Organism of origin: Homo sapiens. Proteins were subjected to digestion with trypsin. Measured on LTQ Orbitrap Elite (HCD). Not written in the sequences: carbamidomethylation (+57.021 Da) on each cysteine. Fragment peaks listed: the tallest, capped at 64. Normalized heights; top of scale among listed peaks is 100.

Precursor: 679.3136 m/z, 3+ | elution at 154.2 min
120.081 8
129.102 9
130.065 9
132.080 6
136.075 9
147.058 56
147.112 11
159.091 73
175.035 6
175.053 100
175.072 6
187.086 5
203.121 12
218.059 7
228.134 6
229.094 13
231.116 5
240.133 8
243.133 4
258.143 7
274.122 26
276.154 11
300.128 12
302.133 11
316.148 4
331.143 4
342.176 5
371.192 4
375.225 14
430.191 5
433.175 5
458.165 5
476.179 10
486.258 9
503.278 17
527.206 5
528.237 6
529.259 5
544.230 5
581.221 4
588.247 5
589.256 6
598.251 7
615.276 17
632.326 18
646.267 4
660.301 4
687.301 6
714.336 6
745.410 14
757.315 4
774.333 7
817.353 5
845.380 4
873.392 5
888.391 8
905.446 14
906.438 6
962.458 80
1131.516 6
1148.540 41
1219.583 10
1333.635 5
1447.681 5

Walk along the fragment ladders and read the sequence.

The 3+ precursor ion, m/z 679.3136, has neutral mass 2034.919 Da.

y ladder, starting at 19.018 for water plus a proton, read from the C-terminus:
y1 147.112: +128.094 = K
y2 276.154: +129.042 = E
y3 375.225: +99.071 = V
y4 503.278: +128.053 = Q
y5 632.326: +129.048 = E
y6 745.410: +113.084 = L/I
y7 905.446: +160.036 = C(+57.02)
y8 962.458: +57.012 = G
y9 1148.540: +186.082 = W
y10 1219.583: +71.043 = A
y11 1333.635: +114.052 = N
y12 1447.681: +114.046 = N
Intact peptide (MH+) less the final y ion: 588.25 = residues not identified by this step

From a start of one proton (1.007), the b ions read from the N-terminal end:
b ion 175.053: +174.046 = perhaps S + S
b ion 274.122: +99.069 = V
b ion 476.179: +202.057 = perhaps D + S (order unknown)
b ion 589.256: +113.077 = L/I
b ion 817.353: +228.097 = perhaps D + L/I, or E + V, or M + P, or N + N (order unknown)
b ion 888.391: +71.038 = A

Together the steps give <174.046>V<202.057>LNNAWGCLEQVEK, with each open stretch written as its mass. L is written for L/I.

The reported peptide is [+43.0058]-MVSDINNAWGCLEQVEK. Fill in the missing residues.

The gap of 174.046 is [+43.0058]-M, calculated 174.046.
The gap of 202.057 is SD, calculated 202.059.
Calculated mass 2034.914 Da; observed 2034.919 Da.

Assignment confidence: 85%
Fragment ions: 147.112 (y1+), 276.154 (y2+), 375.225 (y3+), 503.278 (y4+), 632.326 (y5+), 745.410 (y6+), 905.446 (y7+), 962.458 (y8+), 1148.540 (y9+), 1219.583 (y10+), 1333.635 (y11+), 1447.681 (y12+), 175.053 (b1+), 274.122 (b2+), 476.179 (b4+), 589.256 (b5+), 817.353 (b7+), 888.391 (b8+), 129.102 (y1-H2O+), 258.143 (y2-H2O+), 486.258 (y4-NH3+), 1131.516 (y9-NH3+), 873.392 (y15-NH3++), 458.165 (b4-H2O+), 147.058 (a1+), 218.059 (int(GC)), 228.134 (int(IN)), 229.094 (int(NN)), 243.133 (int(LE)), 300.128 (int(NNA)), 302.133 (int(VSD)), 316.148 (int(SDI)), 331.143 (int(GCL)), 342.176 (int(INN)), 371.192 (int(LEQ)), 430.191 (int(SDIN)), 159.091 (imm W)